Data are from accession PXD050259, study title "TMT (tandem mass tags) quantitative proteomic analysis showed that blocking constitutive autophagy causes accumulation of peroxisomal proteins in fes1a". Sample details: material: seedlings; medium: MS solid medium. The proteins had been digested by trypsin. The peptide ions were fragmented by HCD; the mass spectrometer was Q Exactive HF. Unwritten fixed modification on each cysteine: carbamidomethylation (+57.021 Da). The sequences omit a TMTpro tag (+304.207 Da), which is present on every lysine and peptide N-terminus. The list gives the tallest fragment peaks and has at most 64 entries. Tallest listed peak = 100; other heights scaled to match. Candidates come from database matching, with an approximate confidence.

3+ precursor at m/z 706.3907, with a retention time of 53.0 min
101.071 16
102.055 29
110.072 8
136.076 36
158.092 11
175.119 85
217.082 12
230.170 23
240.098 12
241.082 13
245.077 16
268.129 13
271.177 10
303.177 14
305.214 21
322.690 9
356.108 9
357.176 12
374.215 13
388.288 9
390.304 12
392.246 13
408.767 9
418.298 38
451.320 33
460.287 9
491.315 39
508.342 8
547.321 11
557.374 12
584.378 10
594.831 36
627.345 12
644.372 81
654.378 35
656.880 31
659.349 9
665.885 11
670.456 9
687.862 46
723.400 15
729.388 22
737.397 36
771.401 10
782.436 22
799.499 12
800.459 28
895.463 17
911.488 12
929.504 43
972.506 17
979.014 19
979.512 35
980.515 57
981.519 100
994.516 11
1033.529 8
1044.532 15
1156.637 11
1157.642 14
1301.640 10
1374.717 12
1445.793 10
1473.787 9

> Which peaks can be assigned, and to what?
175.119 = y1+, 460.287 = y4+, 547.321 = y5+, 644.372 = y6+, 322.690 = y6++, 800.459 = y8+, 929.504 = y9+, 1044.532 = y10+, 1301.640 = y12+, 418.298 = b1+, 408.767 = b4++, 594.831 = b7++, 659.349 = b8++, 1374.717 = b9+, 687.862 = b9++, 1473.787 = b10+, 737.397 = b10++, 158.092 = y1-NH3+, 271.177 = y2-NH3+, 627.345 = y6-NH3+, 911.488 = y9-H2O+, 557.374 = b2-NH3+, 670.456 = b3-NH3+, 799.499 = b4-NH3+, 390.304 = a1+, 1445.793 = a10+, 217.082 = ED-CO internal, 245.077 = ED internal, 357.176 = PSTA internal, 101.071 = imm Q, 102.055 = imm E, 305.214 = tag ion

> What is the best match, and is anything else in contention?
IRLEQEDEGVPSTAIR
Reliability: 0.99

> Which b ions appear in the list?
b1, b4, b7, b8, b9 and b10.